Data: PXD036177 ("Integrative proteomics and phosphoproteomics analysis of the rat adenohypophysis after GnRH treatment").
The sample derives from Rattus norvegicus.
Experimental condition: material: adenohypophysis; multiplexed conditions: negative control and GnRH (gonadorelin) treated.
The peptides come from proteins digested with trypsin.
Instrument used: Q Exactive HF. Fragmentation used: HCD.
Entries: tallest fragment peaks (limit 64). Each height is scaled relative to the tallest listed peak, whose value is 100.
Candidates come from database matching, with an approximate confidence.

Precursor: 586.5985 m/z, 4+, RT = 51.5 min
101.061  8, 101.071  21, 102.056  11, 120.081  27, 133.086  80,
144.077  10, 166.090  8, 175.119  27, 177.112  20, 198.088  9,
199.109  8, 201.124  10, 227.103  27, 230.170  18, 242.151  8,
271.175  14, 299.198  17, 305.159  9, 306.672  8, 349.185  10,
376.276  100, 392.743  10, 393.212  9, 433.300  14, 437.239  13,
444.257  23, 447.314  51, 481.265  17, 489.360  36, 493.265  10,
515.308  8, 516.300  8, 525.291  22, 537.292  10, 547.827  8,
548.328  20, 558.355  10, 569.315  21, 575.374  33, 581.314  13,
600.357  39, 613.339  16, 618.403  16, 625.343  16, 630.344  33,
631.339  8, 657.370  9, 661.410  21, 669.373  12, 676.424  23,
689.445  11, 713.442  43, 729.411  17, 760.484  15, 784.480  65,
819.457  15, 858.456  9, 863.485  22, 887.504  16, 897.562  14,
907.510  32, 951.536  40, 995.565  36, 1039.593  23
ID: [TMT6plex]-VEAALALQSLISNQTQAK[TMT6plex] - probable, 90%
PTMs: a TMT 6/10/11-plex tag on the N-terminus and a TMT 6/10/11-plex tag on K18 | Chemical formula: C97[13C]8H181N25[15N]2O32 | Monoisotopic mass: 2342.3575 Da | Error: +3.1 ppm | Explained intensity: 31% | Bond coverage: 8 of 17 | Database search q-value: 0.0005 | Precursor neutral mass: 2342.365 Da | Order not shown by the fragments: V1-A4, Q8-Q14
Marked peaks: imm. Q 101.071, imm. E 102.056, intact tag 230.170, y1 376.276, y2 447.314, y3 575.374, b4 600.357, y4 676.424, b5 713.442, b6 784.480, b7 897.562